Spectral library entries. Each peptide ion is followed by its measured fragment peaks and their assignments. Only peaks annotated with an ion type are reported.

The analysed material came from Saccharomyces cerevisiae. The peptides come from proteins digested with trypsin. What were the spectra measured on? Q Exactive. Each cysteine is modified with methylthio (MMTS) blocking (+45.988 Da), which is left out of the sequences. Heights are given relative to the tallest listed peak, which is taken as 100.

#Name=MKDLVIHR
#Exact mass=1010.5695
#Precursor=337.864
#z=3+
M/Z	Int.	Ion
72.081	55.57	imm(V)
84.081	48.22	imm(K-NH3)
86.097	100.00	imm(L/I)
88.040	2.08	imm(D)
101.107	5.83	imm(K)
104.053	22.22	imm(M)
110.071	8.51	imm(H)
112.087	2.08	imm(R-NH3)
156.592	2.18	y2++
158.092	2.21	y1-NH3+
175.119	28.15	y1+
185.164	24.85	internal-LV-CO
201.123	14.58	internal-DL-CO
213.134	2.90	y3++
213.159	7.30	internal-LV
229.118	8.74	internal-DL
312.176	22.89	y2+
319.209	1.91	y5++
375.169	4.32	b3+
425.261	32.45	y3+
440.769	1.98	y7++
460.257	1.87	a4+
488.250	2.02	b4+
524.330	15.14	y4+
637.416	9.75	y5+
752.441	10.41	y6+
How sure: firm

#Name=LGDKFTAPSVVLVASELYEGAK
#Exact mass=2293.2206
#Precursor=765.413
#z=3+
M/Z	Int.	Ion
185.092	6.23	internal-PS
185.164	30.59	internal-VL-CO
201.123	6.97	y2-NH3+
213.158	10.45	internal-VL
266.146	5.14	internal-PSV-H2O
275.169	36.38	y3+
284.158	8.57	internal-PSV
383.226	7.84	internal-PSVV
404.212	29.61	y4+
496.310	10.60	internal-PSVVL
499.766	27.10	b10-H2O++
508.770	25.93	b10++
558.304	18.62	b11++
567.272	30.37	y5+
662.344	6.26	b6+
680.359	35.60	y6+
733.385	49.17	b7+
809.397	25.85	y7+
896.428	86.43	y8+
899.457	33.33	b9-H2O+
917.470	26.86	b9+
967.468	100.00	y9+
998.525	9.00	b10-H2O+
1016.537	97.80	b10+
1066.534	75.54	y10+
1115.602	54.35	b11+
1179.620	31.08	y11+
1228.694	18.51	b12+
How sure: firm

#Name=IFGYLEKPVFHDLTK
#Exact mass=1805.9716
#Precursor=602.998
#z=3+
M/Z	Int.	Ion
129.102	95.31	y1-H2O+
130.086	29.60	y1-NH3+
136.075	64.75	imm(Y)
147.112	24.98	y1+
230.150	11.15	y2-H2O+
233.164	79.84	a2+
248.160	97.03	y2+
334.175	10.76	internal-GYL
361.246	11.30	y3+
368.158	11.62	internal-FGY
463.218	9.10	internal-GYLE
613.326	11.25	y5+
847.448	13.23	y14++
956.515	100.00	y8+
How sure: firm